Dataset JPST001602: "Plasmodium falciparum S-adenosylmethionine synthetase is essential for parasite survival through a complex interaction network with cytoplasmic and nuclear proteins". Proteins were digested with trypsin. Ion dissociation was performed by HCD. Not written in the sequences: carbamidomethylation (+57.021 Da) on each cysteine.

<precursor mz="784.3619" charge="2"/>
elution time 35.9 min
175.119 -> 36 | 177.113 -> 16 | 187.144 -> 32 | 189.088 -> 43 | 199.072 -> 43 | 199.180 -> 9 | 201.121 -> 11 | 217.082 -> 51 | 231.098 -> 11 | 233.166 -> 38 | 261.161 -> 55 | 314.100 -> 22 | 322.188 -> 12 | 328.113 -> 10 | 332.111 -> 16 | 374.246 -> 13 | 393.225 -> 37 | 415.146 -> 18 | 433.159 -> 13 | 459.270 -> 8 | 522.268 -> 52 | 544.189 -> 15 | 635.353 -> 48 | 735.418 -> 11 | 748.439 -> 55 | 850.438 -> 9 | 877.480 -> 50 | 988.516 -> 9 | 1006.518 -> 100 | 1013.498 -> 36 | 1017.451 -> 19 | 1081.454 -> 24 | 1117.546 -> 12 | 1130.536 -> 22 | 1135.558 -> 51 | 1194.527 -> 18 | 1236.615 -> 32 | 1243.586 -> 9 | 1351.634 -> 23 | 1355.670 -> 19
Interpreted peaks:
175.119  y1 +R
322.188  y2 +F
393.225  y3 +A
522.268  y4 +E
635.353  y5 +I
748.439  y6 +L
877.480  y7 +E
1006.518  y8 +E
1135.558  y9 +E
1236.615  y10 +T
1351.634  y11 +D
217.082  b2 +DT
332.111  b3 +D
433.159  b4 +T
988.516  y8-H2O
1117.546  y9-H2O
199.072  b2-H2O
314.100  b3-H2O
415.146  b4-H2O
544.189  b5-H2O
189.088  a2
231.098  internal TE
ID: DTDTEEELIEAFR, near certain
Theoretical neutral mass: 1566.7049 Da | Matched intensity: 68% | Backbone bonds with an ion: 11 of 12 | Precursor neutral mass: 1566.709 Da | Residues whose order the peaks leave open: D1-T2